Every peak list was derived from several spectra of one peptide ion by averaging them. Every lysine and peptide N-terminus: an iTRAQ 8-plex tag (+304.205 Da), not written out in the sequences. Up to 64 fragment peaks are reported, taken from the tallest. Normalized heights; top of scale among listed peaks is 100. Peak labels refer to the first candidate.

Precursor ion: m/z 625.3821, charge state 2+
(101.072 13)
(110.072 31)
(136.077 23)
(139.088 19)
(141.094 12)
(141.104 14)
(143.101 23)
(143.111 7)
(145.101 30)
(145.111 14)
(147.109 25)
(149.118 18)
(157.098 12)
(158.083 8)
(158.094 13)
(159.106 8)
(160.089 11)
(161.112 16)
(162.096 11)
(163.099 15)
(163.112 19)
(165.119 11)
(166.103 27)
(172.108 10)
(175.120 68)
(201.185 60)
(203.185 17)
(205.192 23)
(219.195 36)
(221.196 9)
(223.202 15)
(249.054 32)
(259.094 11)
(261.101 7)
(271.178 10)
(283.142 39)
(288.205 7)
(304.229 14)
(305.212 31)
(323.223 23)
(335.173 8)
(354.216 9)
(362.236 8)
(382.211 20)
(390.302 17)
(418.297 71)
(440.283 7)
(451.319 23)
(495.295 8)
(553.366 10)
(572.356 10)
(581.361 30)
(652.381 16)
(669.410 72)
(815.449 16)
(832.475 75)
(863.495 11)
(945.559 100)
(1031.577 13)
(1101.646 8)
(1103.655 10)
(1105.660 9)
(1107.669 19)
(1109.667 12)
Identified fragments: 175.120: y1 | 288.205: y2 | 572.356: y5 | 669.410: y6 | 832.475: y7 | 418.297: b1 | 581.361: b2 | 863.495: b5 | 158.094: y1-NH3 | 271.178: y2-NH3 | 652.381: y6-NH3 | 815.449: y7-NH3 | 390.302: a1 | 553.366: a2 | 283.142: internal PGQ | 382.211: internal PGQV | 495.295: internal PGQVL | 101.072: Imm-Q | 136.077: Imm-Y | 305.212: tag ion
Match: IYPGQVLR (0.99)
Modifications: only the fixed ones | Monoisotopic mass: 1248.7497 Da | Bonds covered: 6 of 7 | Source protein: Potassium binding protein Kbp (kbp, P0ADE6) | Protein positions: 138-145 | Species: Escherichia coli | Order not shown by the fragments: G4-Q5

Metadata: The sample material stems from Escherichia coli. The data were collected using HCD fragmentation.